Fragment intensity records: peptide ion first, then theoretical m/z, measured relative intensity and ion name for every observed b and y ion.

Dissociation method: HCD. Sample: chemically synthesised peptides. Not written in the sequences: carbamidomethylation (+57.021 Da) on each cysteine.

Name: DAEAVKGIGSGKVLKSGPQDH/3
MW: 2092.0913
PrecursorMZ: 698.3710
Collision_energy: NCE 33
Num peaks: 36
156.077 100 y1
187.071 39 b2
271.104 25 y2
316.114 72 b3
384.685 4 y7^2
387.151 74 b4
399.162 2 y3
441.227 7 y8^2
486.219 18 b5
490.762 5 y9^2
496.215 18 y4
553.237 20 y5
583.320 4 y11^2
606.833 14 b13^2
626.836 4 y12^2
640.269 52 y6
655.347 12 y13^2
663.375 8 b14^2
671.336 10 b7
711.889 6 y14^2
727.422 15 b15^2
740.399 41 y15^2
768.363 34 y7
770.938 4 b16^2
784.420 9 b8
799.449 4 b17^2
804.447 43 y16^2
853.981 15 y17^2
881.448 35 y8
889.500 9 y18^2
912.005 5 b19^2
969.518 9 b20^2
980.516 20 y9
1113.590 7 b12
1165.632 3 y11
1309.686 5 y13

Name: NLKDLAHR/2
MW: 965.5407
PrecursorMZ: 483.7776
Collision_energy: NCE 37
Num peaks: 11
175.119 42 y1
228.134 6 b2
312.178 7 y2
370.214 30 y6^2
383.215 20 y3
426.756 9 y7^2
471.256 3 b4
496.299 58 y4
611.326 100 y5
739.421 74 y6
852.505 5 y7

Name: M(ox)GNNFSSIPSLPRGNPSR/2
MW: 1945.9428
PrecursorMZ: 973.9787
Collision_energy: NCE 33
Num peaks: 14
175.119 94 y1
359.204 35 y3
530.268 24 y5
540.799 79 y10^2
580.218 24 b5
597.341 34 y11^2
640.857 29 y12^2
684.373 19 y13^2
757.907 22 y14^2
783.422 27 y7
871.950 24 y16^2
896.506 24 y8
900.461 100 y17^2
1080.591 80 y10

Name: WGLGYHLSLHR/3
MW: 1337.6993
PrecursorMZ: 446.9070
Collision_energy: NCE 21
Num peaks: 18
175.119 3 y1
244.108 8 b2
312.178 3 y2
313.193 1 y5^2
357.192 1 b3
357.672 2 b6^2
381.722 5 y6^2
414.214 1 b4
425.262 3 y3
463.254 2 y7^2
491.764 20 y8^2
512.294 17 y4
548.307 27 y9^2
576.817 100 y10^2
582.801 1 b10^2
625.378 9 y5
714.336 1 b6
762.437 2 y6

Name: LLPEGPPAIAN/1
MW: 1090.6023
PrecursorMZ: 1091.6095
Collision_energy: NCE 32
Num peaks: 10
227.175 4 b2
485.272 14 y5
510.292 4 b5
582.325 100 y6
607.345 6 b6
639.346 22 y7
775.435 18 b8
865.441 78 y9
888.519 14 b9
959.556 8 b10

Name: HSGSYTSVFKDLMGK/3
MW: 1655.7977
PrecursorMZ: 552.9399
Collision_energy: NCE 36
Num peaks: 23
147.113 60 y1
204.134 100 y2
225.098 69 b2
282.120 10 b3
335.175 62 y3
369.152 49 b4
419.728 13 y7^2
448.259 43 y4
512.778 6 y9^2
532.215 49 b5
563.286 85 y5
605.280 32 b11^2
633.263 23 b6
661.822 3 b12^2
691.381 74 y6
716.861 4 y13^2
720.295 43 b7
819.363 26 b8
838.449 98 y7
937.518 16 y8
966.432 15 b9
1024.550 29 y9
1125.597 14 y10

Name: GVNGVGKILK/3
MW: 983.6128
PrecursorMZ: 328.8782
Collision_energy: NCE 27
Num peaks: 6
147.113 100 y1
260.197 25 y2
306.677 8 b7^2
373.281 7 y3
612.346 21 b7
725.430 37 b8

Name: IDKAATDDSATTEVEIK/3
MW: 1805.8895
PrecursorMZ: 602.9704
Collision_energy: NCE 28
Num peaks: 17
147.113 92 y1
229.118 11 b2
260.197 26 y2
410.227 8 y7^2
415.698 14 b8^2
459.214 17 b9^2
488.308 20 y4
499.287 10 b5
617.350 40 y5
715.362 11 b7
718.398 68 y6
789.896 13 y15^2
819.446 100 y7
830.389 26 b8
847.410 41 y16^2
890.483 24 y8
917.421 23 b9